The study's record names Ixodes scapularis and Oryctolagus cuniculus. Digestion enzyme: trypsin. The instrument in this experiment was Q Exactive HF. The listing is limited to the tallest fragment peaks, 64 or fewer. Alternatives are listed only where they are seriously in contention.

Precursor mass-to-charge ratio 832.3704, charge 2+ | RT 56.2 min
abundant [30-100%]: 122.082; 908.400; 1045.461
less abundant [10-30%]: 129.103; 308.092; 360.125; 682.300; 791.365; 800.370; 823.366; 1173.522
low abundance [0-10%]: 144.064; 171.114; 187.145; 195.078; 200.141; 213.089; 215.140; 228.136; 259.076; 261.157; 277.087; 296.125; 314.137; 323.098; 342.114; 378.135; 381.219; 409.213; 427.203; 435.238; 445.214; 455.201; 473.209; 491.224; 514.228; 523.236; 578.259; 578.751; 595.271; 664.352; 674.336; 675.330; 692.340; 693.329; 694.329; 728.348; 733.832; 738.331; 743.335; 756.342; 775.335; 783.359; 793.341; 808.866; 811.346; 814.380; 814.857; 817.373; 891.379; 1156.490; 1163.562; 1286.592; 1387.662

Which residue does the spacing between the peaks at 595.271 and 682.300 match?
It works out to 87.029, which fits serine (S) (residue mass 87.032).

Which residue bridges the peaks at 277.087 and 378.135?
They sit 101.048 apart, and that matches threonine (T) (residue mass 101.048).

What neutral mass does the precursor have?
The value is 1662.726 Da, the product of (m/z − 1.00728) and 2.

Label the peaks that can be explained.
435.24 [y3 +YRP], 595.27 [y4 +C[Carbamidomethyl]], 682.30 [y5 +S], 811.35 [y6 +E], 908.40 [y7 +P], 1045.46 [y8 +H], 523.24 [y8++], 1173.52 [y9 +Q], 1286.59 [y10 +I], 1387.66 [y11 +T], 694.33 [y11++], 277.09 [b2 +EM[Oxidation]], 378.14 [b3 +T], 491.22 [b4 +I], 756.34 [b6 +QH], 427.20 [b7++ +P], 793.34 [y6-H2O], 891.38 [y7-NH3], 514.23 [y8-H2O++], 1156.49 [y9-NH3], 578.26 [y9-H2O++], 578.75 [y9-NH3++], 213.09 [b2-CH4SO], 259.08 [b2-H2O], 314.14 [b3-CH4SO], 360.13 [b3-H2O], 473.21 [b4-H2O], 692.34 [b6-CH4SO], 738.33 [b6-H2O], 728.35 [a6], 800.37 [precursor-CH4SO++], 823.37 [precursor-H2O++], 187.15 [int(TI-CO)], 215.14 [int(TI)]

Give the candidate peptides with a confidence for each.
{"EM[Oxidation]TIQHPESC[Carbamidomethyl]YRP": 0.99}